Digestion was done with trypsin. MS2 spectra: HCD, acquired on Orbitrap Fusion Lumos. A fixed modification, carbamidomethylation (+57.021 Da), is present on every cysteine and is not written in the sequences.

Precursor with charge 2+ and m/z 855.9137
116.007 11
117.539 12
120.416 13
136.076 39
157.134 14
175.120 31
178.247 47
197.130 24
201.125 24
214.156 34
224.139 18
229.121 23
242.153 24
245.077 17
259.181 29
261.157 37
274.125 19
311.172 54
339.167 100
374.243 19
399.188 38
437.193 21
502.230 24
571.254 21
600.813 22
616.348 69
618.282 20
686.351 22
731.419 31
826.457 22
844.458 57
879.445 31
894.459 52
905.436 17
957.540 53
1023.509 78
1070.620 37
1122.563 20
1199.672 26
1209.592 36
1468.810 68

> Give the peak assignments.
261.157 y2 +NK, 374.243 y3 +I, 894.459 y7, 1023.509 y8 +E, 1122.563 y9 +V, 1209.592 y10 +S, 339.167 b3 +(-17.03)-QNL, 502.230 b4 +Y, 571.254 b5-H2O, 311.172 a3, 136.076 Imm-Y

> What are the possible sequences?
(-17.03)-QNLYSVEYDELINK
Estimated confidence: high
Close rivals: none close

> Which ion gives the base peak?
That's b3 at m/z 339.167, in other words the first 3 residues (QNL), charge 1+.

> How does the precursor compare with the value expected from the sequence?
Calculated m/z: 855.9147; error: -1.2 ppm.